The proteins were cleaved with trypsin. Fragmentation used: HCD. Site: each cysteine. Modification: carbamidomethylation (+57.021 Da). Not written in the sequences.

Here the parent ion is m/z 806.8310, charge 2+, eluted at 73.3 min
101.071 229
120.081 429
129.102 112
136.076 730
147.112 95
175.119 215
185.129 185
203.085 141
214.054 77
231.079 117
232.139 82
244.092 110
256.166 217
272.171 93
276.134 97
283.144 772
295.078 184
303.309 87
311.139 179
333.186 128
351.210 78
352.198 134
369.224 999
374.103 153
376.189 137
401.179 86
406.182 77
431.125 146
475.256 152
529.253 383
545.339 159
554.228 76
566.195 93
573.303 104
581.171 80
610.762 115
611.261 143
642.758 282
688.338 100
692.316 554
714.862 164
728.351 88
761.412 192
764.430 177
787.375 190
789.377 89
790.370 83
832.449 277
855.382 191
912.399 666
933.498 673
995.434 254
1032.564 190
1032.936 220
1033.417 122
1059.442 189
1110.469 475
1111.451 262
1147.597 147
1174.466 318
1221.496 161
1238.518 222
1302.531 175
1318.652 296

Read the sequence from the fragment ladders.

The uncharged mass of the precursor at m/z 806.8310 (2+) is 1611.647 Da.

y series, C-terminal end first, starting from the mass of water plus a proton (19.018):
y1 175.119: +156.101 = R
y2 272.171: +97.052 = P
y3 369.224: +97.053 = P
y4 529.253: +160.029 = C(+57.02)
y5 692.316: +163.063 = Y
y6 855.382: +163.066 = Y
y7 912.399: +57.017 = G
y8 1059.442: +147.043 = M(+15.99)
y9 1174.466: +115.024 = D
y10 1302.531: +128.065 = Q
Going from the last y ion to the whole peptide (MH+): 310.12 = a gap that could be F + Y

b fragments, read from the N-terminus, starting with one proton (1.007):
b2 311.139: +310.132 = a gap that could be F + Y
b4 554.228: +243.089 = a gap that could be D + Q, or E + N, or G + W

Sequence with mass gaps: [310.132]QDM[+15.9949]GYYCPPR.

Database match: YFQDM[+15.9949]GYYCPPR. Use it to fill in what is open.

310.132 = YF (calculated 310.132)
Whole peptide: calculated 1611.649 Da, measured 1611.647.

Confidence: 99%
Fragment matches: 175.119 = y(1) +R | 272.171 = y(2) +P | 369.224 = y(3) +P | 529.253 = y(4) +C | 692.316 = y(5) +Y | 855.382 = y(6) +Y | 912.399 = y(7) +G | 1059.442 = y(8) +M[+15.9949] | 1174.466 = y(9) +D | 1302.531 = y(10) +Q | 311.139 = b(2) +YF | 554.228 = b(4) +QD | 352.198 = y(3)-NH3 | 995.434 = y(8)-CH4SO | 1110.469 = y(9)-CH4SO | 1238.518 = y(10)-CH4SO | 642.758 = y(10)-H2O++ | 283.144 = a(2) | 244.092 = int QD | 276.134 = int FQ | 101.071 = imm. Q | 120.081 = imm. F | 136.076 = imm. Y